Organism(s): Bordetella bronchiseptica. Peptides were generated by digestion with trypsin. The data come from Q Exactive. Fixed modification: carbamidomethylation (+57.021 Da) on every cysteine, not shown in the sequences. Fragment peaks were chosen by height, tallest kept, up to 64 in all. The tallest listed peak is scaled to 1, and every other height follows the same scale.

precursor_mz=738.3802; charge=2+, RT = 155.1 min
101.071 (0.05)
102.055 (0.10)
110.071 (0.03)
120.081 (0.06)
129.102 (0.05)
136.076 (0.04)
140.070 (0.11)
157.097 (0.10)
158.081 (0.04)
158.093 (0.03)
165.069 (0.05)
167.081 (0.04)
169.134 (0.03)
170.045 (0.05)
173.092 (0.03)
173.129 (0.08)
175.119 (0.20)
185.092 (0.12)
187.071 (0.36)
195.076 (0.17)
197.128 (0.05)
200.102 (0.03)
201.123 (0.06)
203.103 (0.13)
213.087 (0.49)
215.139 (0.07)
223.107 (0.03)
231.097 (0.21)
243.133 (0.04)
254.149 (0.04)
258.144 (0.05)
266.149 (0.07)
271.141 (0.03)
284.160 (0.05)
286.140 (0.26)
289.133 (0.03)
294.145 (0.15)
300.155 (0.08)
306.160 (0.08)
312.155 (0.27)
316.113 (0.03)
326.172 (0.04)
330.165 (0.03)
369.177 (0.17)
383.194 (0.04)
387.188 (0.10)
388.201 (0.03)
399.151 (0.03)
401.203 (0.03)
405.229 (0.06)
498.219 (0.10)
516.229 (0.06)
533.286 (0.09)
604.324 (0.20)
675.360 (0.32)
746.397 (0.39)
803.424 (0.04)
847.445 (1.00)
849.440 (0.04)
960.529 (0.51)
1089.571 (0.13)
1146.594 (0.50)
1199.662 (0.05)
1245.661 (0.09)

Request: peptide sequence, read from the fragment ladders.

The precursor ion (m/z 738.3802, charge 2+) has a neutral mass of 1474.746 Da.

The y ladder begins at 19.018 (water plus a proton) and is read from the C-terminus:
y1 175.119: +156.101 = R
y2 306.160: +131.041 = M
y3 405.229: +99.069 = V
y4 533.286: +128.057 = Q
y5 604.324: +71.038 = A
y6 675.360: +71.036 = A
y7 746.397: +71.037 = A
y8 847.445: +101.048 = T
y9 960.529: +113.084 = L/I
y10 1089.571: +129.042 = E
y11 1146.594: +57.023 = G
y12 1245.661: +99.067 = V
Mass difference, last y ion to MH+: 230.09 = possibly E + T, or M + V

b series, N-terminal residue first, counted from a proton (1.007):
b2 231.097: +230.090 = possibly E + T, or M + V
b3 330.165: +99.068 = V
b4 387.188: +57.023 = G
b5 516.229: +129.041 = E

Combined: [230.090]VGELTAAAQVMR. These steps give only the mass of each gap. L is written for L/I.

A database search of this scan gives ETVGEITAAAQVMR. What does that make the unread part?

ET accounts for the 230.090 gap (calc. 230.090).
The peptide's calculated mass is 1474.745 Da.

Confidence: 99%
Fragment annotation: 101.071 = imm(Q); 102.055 = a1; 129.102 = VG-CO internal; 157.097 = VG internal; 158.093 = y1-NH3; 173.092 = TA internal; 173.129 = TV-CO internal; 175.119 = y1; 187.071 = GE internal; 197.128 = IT-H2O internal; 200.102 = AQ internal; 201.123 = TV internal; 203.103 = a2; 213.087 = b2-H2O; 215.139 = IT internal; 231.097 = b2; 243.133 = EI internal; 258.144 = TVG internal; 271.141 = AAQ internal; 286.140 = VGE internal; 289.133 = y2-NH3; 300.155 = GEI internal; 306.160 = y2; 312.155 = b3-H2O; 330.165 = b3; 369.177 = b4-H2O; 387.188 = b4; 388.201 = y3-NH3; 401.203 = GEIT internal; 405.229 = y3; 498.219 = b5-H2O; 516.229 = b5; 533.286 = y4; 604.324 = y5; 675.360 = y6; 746.397 = y7; 847.445 = y8; 960.529 = y9; 1089.571 = y10; 1146.594 = y11; 1245.661 = y12